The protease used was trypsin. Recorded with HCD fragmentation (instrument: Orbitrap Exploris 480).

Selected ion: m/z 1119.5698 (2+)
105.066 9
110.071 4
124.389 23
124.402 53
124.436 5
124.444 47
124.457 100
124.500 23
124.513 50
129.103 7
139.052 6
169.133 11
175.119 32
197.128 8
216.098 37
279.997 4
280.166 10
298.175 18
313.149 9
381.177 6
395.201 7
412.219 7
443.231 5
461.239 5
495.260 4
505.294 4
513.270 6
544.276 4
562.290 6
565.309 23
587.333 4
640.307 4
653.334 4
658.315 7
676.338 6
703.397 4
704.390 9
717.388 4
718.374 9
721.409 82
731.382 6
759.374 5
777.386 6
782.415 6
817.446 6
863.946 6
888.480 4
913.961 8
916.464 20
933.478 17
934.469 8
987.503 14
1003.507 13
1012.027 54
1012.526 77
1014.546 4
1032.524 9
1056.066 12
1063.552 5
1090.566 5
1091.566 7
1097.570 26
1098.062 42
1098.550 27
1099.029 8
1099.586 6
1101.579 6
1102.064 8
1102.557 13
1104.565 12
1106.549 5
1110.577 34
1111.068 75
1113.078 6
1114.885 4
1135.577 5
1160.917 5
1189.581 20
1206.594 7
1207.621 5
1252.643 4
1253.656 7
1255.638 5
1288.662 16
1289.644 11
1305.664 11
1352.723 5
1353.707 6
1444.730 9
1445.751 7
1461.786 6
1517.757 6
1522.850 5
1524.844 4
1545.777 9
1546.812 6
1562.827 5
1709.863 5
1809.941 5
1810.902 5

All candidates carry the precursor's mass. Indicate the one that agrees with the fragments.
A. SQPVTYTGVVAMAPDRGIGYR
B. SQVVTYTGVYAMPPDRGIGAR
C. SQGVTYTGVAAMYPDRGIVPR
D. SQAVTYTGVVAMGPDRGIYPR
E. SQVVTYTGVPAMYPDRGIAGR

Answer: A
Match counts for b and y ions: 22 for A, 5 for B, 5 for C, 4 for D and 6 for E.

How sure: 0.99
Identified fragments: {"721.409": "y6", "1012.526": "y19 2+ isotope", "1111.068": "prec-NH3 2+", "1012.027": "y19 2+", "216.098": "b2", "1110.577": "prec-H2O 2+", "175.119": "y1", "565.309": "y5", "916.464": "y8-NH3", "1189.581": "y11-NH3", "298.175": "internal PVT", "933.478": "b9", "1288.662": "y12-NH3", "987.503": "y9-NH3", "1003.507": "y19-NH3 2+", "169.133": "internal PV-CO", "1305.664": "b13", "280.166": "internal PVT-H2O", "313.149": "b3", "1444.730": "y14-NH3", "1545.777": "y15-NH3", "704.390": "y6-NH3", "1032.524": "b10", "197.128": "internal PV", "913.961": "y17 2+", "412.219": "b4", "395.201": "y3", "1206.594": "y11", "658.315": "b6-H2O", "1461.786": "y14", "777.386": "b7", "1517.757": "b15", "731.382": "y14 2+", "676.338": "b6", "513.270": "b5", "562.290": "internal PVTYT", "759.374": "b7-H2O", "1562.827": "y15", "461.239": "internal PVTY", "1135.577": "y10", "495.260": "b5-H2O", "653.334": "y12 2+"}